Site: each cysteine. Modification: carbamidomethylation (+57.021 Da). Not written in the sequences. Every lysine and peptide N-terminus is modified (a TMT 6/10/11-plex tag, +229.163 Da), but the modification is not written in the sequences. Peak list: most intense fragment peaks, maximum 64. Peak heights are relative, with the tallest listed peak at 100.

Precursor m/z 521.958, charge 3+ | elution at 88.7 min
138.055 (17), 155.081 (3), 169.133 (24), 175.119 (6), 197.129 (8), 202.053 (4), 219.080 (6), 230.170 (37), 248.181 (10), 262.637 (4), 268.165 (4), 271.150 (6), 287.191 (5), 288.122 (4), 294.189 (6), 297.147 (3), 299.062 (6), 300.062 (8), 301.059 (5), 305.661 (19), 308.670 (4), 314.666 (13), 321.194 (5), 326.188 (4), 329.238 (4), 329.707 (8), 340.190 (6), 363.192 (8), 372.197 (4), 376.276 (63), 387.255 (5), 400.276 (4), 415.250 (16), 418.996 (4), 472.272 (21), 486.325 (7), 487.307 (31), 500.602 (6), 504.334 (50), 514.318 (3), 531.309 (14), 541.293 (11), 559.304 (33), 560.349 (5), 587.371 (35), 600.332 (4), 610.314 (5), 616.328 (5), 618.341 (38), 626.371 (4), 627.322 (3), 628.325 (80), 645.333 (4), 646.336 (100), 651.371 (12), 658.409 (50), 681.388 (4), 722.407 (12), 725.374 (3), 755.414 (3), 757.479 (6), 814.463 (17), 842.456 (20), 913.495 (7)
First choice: GQGSSPVAM(ox)QK - 0.99
Calculated monoisotopic mass: 1562.8492 Da | Explained intensity: 78% | Protein match: Vinculin (VCL, P18206) | Protein positions: 342-352 | Species: Homo sapiens | Neutral mass: 1562.852 Da | Residues whose order the peaks leave open: P6-V7
Fragment assignments:
138.055 17 unknown
155.081 3 unknown
169.133 24 internal PV-CO
175.119 6 unknown
197.129 8 internal PV
202.053 4 unknown
219.080 6 internal AM(ox)
230.170 37 intact tag
248.181 10 unknown
262.637 4 unknown
268.165 4 internal PVA
271.150 6 unknown
287.191 5 b(1)
288.122 4 unknown
294.189 6 y(3)-CH4SO++
297.147 3 unknown
299.062 6 unknown
300.062 8 unknown
301.059 5 unknown
305.661 19 unknown
308.670 4 unknown
314.666 13 unknown
321.194 5 unknown
326.188 4 y(3)++
329.238 4 unknown
329.707 8 unknown
340.190 6 unknown
363.192 8 unknown
372.197 4 unknown
376.276 63 y(1)
387.255 5 a(2)
400.276 4 unknown
415.250 16 b(2)
418.996 4 unknown
472.272 21 b(3)
486.325 7 y(2)-H2O
487.307 31 y(2)-NH3
500.602 6 unknown
504.334 50 y(2)
514.318 3 unknown
531.309 14 a(4)
541.293 11 b(4)-H2O
559.304 33 b(4)
560.349 5 unknown
587.371 35 y(3)-CH4SO
600.332 4 unknown
610.314 5 unknown
616.328 5 unknown
618.341 38 a(5)
626.371 4 unknown
627.322 3 unknown
628.325 80 b(5)-H2O
645.333 4 unknown
646.336 100 b(5)
651.371 12 y(3)
658.409 50 y(4)-CH4SO
681.388 4 unknown
722.407 12 y(4)
725.374 3 b(6)-H2O
755.414 3 unknown
757.479 6 y(5)-CH4SO
814.463 17 a(7)
842.456 20 b(7)
913.495 7 b(8)

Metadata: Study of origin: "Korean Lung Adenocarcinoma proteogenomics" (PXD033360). The sample originates from Homo sapiens. Conditions of this sample: material: lung tissue; clinical group: never-smoker lung adenocarcinoma without EGFR or ALK alteration; extract: tryptic peptides, high-pH reversed-phase fraction, global proteome; fraction: 22. Proteolysis was carried out with trypsin. MS2 spectra: HCD, acquired on Q Exactive.